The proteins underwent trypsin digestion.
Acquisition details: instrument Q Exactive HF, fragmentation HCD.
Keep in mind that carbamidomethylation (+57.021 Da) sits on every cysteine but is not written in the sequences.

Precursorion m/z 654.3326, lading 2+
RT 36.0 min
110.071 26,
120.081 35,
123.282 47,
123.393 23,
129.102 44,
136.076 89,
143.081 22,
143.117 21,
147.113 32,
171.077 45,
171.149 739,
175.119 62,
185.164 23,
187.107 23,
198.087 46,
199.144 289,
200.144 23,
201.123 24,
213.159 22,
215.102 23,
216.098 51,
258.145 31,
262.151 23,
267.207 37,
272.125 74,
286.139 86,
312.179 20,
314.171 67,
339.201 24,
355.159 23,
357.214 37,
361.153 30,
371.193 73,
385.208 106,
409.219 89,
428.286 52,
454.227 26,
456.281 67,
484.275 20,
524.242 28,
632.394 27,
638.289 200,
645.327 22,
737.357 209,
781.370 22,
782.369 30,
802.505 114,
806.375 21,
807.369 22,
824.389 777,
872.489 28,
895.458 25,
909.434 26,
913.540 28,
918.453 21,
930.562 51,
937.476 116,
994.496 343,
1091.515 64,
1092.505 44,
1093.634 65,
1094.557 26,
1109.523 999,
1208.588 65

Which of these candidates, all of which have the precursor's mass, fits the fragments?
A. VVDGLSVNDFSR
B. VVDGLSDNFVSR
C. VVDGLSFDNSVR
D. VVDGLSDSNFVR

VVDGLSVNDFSR, labeled A. The counts of b and y ions that match are 15 for A, 12 for B, 11 for C and 11 for D.

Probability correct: 99%
Fragment annotation: 1109.52 is y10, 824.39 is y7, 171.15 is a2, 994.50 is y9, 199.14 is b2, 737.36 is y6, 638.29 is y5, 937.48 is y8, 385.21 is VDGL internal, 409.22 is y3, 286.14 is DGL internal, 272.13 is VDG internal, 371.19 is b4, 314.17 is b3, 456.28 is a5, 1208.59 is y11, 1091.52 is y10-H2O, 175.12 is y1, 1092.51 is y10-NH3, 357.21 is GLSV internal, 120.08 is immonium F, 258.15 is GLS internal, 524.24 is y4, 201.12 is LS internal, 262.15 is y2, 215.10 is VD internal, 187.11 is SV internal, 807.37 is y7-NH3, 645.33 is precursor-H2O++, 806.38 is y7-H2O, 484.28 is b5